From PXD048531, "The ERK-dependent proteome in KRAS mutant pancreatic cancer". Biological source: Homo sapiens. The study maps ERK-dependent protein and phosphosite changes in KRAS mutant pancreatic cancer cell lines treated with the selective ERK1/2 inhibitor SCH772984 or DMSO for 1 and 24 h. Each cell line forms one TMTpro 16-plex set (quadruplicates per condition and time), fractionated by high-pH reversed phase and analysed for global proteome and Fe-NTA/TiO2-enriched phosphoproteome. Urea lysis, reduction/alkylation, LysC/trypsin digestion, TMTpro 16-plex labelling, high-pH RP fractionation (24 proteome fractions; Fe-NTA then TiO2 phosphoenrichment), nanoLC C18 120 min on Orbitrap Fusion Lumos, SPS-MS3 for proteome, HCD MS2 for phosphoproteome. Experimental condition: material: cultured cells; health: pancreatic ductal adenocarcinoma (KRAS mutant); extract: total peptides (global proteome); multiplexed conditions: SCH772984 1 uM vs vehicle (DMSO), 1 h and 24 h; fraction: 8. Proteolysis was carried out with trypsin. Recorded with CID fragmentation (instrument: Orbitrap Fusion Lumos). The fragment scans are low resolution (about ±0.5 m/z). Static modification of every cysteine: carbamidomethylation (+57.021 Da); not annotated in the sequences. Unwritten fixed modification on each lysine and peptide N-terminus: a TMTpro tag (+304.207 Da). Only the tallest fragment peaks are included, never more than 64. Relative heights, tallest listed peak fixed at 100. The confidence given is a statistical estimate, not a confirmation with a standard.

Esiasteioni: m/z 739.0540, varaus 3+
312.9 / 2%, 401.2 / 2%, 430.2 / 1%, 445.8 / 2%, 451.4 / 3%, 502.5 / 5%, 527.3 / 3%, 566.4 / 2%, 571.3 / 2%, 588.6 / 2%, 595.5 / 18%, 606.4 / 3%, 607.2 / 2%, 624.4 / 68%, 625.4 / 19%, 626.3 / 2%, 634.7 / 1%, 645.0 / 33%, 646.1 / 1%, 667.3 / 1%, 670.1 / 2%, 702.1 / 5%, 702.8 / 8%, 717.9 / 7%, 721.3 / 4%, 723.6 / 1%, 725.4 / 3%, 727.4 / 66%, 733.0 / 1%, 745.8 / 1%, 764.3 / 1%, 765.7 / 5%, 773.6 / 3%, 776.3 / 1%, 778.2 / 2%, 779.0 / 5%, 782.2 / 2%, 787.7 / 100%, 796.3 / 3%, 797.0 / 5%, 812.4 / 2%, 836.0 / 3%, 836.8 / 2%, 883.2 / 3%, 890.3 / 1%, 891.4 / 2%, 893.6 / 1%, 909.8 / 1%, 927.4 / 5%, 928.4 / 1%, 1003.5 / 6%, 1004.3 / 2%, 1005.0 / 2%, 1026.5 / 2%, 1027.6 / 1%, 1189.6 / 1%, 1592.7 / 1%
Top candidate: TCPVQLWVDSTPPPGTR, almost certain
Modified residues: only the fixed ones | Formula: C92[13C]7H156N24[15N]2O29S | Calculated monoisotopic mass: 2214.1428 Da | Protein match: Cellular tumor antigen p53 (TP53, P04637) | Residues: 140-156 | Protein's organism: Homo sapiens | Observed mass: 2214.140 Da | Residues the ladder does not order: T1-V4, P13-R17
Peak annotations: b11-H2O++ (787.7), y6+ (624.4), y13++ (727.4), b8++ (645.0), y6+ iso1 (625.4), b7++ (595.5), b9++ (702.8), b6+ (1003.5), y9+ (927.4), y6-H2O+ (606.4), y7+ (725.4), b11++ (796.3), y5+ (527.3), b12-H2O++ (836.0), b5++ (445.8), b6+ iso1 (1004.3), y10+ (1026.5), y8+ (812.4), y6-H2O+ iso1 (607.2), y10+ iso1 (1027.6), b7+ (1189.6), y9+ iso1 (928.4)